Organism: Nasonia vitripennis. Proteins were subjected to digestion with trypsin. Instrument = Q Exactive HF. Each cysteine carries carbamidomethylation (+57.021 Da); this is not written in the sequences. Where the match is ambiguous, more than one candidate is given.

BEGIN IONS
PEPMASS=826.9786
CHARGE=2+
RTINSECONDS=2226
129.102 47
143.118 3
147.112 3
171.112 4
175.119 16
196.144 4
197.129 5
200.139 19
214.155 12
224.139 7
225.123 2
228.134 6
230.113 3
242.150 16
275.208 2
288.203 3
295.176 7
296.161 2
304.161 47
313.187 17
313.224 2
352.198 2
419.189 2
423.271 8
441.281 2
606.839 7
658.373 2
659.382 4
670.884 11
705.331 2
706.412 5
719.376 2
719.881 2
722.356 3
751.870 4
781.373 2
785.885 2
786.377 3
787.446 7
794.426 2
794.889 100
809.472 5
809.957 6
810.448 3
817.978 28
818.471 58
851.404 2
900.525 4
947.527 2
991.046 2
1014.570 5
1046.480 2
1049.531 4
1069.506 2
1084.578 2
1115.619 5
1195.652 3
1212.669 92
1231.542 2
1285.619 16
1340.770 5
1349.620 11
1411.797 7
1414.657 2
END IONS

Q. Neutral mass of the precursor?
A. Computed: 1651.943 Da. Method: (m/z − 1.00728) × 2.

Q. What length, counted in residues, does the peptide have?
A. The peptide is 15 residues long.

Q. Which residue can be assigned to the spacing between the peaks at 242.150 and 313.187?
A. Here the gap is 71.037, a match for alanine (A) with its residue mass of 71.037.

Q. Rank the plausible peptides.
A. {"QLAKPTNLQNSAVLR": "secure"}

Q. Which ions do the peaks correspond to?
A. 175.12 = y1; 288.20 = y2; 659.38 = y6; 787.45 = y7; 900.53 = y8; 1014.57 = y9; 1115.62 = y10; 1212.67 = y11; 606.84 = y11^2; 1340.77 = y12; 670.88 = y12^2; 1411.80 = y13; 706.41 = y13^2; 242.15 = b2; 313.19 = b3; 441.28 = b4; 1195.65 = b11; 224.14 = b2-H2O; 225.12 = b2-NH3; 295.18 = b3-H2O; 296.16 = b3-NH3; 423.27 = b4-H2O; 214.16 = a2; 817.98 = precursor-H2O^2; 818.47 = precursor-NH3^2; 143.12 = internal AV-CO; 171.11 = internal AV; 200.14 = internal AK; 313.22 = internal LAK
Another precursor seems to contribute: AGVLGQM[+15.9949]EEFRDER, 2+, precursor 826.89. Ions: 228.13 = b3; 304.16 = y2; 419.19 = y3; 722.36 = y5; 851.40 = y6; 1349.62 = b12